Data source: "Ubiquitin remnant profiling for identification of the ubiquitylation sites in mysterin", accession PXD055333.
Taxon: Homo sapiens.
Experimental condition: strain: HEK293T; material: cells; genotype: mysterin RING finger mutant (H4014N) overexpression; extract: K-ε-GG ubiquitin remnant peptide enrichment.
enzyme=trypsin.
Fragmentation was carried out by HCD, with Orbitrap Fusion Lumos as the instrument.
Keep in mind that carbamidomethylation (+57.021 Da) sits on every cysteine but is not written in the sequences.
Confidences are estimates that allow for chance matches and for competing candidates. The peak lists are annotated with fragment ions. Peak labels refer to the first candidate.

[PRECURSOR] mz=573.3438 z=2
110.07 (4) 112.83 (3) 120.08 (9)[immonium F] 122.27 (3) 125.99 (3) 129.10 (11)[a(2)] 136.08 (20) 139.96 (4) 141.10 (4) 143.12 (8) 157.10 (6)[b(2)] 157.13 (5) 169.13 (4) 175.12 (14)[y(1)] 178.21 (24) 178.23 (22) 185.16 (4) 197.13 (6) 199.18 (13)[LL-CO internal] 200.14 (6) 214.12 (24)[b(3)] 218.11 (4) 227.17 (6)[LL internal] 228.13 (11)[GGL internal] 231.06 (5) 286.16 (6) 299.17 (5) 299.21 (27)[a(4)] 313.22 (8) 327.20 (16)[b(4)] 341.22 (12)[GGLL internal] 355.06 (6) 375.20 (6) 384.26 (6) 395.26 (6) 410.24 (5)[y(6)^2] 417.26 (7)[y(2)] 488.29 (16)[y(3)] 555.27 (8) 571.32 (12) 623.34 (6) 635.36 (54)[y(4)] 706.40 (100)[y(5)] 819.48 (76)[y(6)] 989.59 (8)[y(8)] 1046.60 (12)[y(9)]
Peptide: VGGLLAFAK(+114.04)R
Estimated confidence: high
Mods: a diglycine remnant of ubiquitin on K9
Elemental formula: C52H88N16O13
Error: +1.2 ppm
Intensity explained: 68%
Bond coverage: 9 of 9
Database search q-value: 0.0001
From protein: DNA polymerase delta catalytic subunit (POLD1, P28340)
Position in protein: 999-1008
Species: Homo sapiens
Neutral mass: 1144.673 Da
Stretches of unproven order: none